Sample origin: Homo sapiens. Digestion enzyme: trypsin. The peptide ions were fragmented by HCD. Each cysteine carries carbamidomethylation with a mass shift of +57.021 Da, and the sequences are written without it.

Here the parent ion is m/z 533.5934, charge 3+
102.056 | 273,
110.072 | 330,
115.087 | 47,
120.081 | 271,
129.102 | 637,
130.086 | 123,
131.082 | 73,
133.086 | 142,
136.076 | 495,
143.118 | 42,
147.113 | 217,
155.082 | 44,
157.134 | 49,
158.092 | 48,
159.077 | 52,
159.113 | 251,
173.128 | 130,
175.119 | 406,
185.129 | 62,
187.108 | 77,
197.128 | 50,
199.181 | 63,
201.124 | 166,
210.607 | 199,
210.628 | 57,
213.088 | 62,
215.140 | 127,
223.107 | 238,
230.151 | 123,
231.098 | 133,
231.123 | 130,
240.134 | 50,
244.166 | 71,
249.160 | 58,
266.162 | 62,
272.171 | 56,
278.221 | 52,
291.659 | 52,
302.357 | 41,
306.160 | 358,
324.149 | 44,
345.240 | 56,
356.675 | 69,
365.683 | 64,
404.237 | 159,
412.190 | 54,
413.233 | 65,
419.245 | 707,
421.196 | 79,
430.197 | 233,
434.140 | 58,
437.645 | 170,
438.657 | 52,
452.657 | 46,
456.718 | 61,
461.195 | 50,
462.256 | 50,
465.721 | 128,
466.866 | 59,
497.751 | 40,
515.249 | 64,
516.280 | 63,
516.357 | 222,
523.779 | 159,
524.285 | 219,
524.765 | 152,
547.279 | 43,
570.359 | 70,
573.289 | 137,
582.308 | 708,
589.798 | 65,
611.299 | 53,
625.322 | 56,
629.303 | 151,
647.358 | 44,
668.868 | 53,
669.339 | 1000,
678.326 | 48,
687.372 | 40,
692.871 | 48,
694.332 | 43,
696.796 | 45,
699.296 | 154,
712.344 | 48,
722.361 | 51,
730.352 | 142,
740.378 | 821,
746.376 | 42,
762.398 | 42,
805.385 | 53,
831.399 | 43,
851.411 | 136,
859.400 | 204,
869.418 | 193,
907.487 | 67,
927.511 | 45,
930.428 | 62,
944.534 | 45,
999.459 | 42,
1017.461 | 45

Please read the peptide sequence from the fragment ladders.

Precursor at m/z 533.5934 and 3+, hence neutral mass 1597.758 Da.

Series: y; read from: C-terminus; start: water plus a proton (19.018):
y1 175.119: +156.101 = R
y2 306.160: +131.041 = M
y3 419.245: +113.085 = L/I
y4 582.308: +163.063 = Y
y5 669.339: +87.031 = S
y6 740.378: +71.039 = A
y7 869.418: +129.040 = E
Going from the last y ion to the whole peptide (MH+): 729.35 = a gap, left open

Take a proton (1.007) as the start and read the b series from the N-terminus:
b2 266.162: +265.155 = a gap (could be H + K, in either order)
b3 413.233: +147.071 = F
b5 629.303: +216.070 = a gap (could be D + T, or E + S, in either order)
b6 730.352: +101.049 = T
b7 859.400: +129.048 = E
b8 930.428: +71.028 = A
b9 1017.461: +87.033 = S

Partial sequence: [265.155]F[216.070]TEASYLMR. L is written for L/I.

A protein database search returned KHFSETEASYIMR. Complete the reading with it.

- KH: calculated 265.154, observed 265.155
- SE: calculated 216.075, observed 216.070
Calculated mass 1597.756 Da; observed 1597.758 Da.

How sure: very high
Fragment ions: 175.119 -> y1, 306.160 -> y2, 419.245 -> y3, 582.308 -> y4, 291.659 -> y4++, 669.339 -> y5, 740.378 -> y6, 869.418 -> y7, 266.162 -> b2, 413.233 -> b3, 629.303 -> b5, 730.352 -> b6, 365.683 -> b6++, 859.400 -> b7, 430.197 -> b7++, 930.428 -> b8, 465.721 -> b8++, 1017.461 -> b9, 158.092 -> y1-NH3, 722.361 -> y6-H2O, 851.411 -> y7-H2O, 611.299 -> b5-H2O, 712.344 -> b6-H2O, 356.675 -> b6-H2O++, 421.196 -> b7-H2O++, 456.718 -> b8-H2O++, 999.459 -> b9-H2O, 831.399 -> a7, 131.082 -> int. AS-CO, 159.077 -> int. AS, 213.088 -> int. ET-H2O, 231.098 -> int. ET, 102.056 -> immonium E, 110.072 -> immonium H, 120.081 -> immonium F, 136.076 -> immonium Y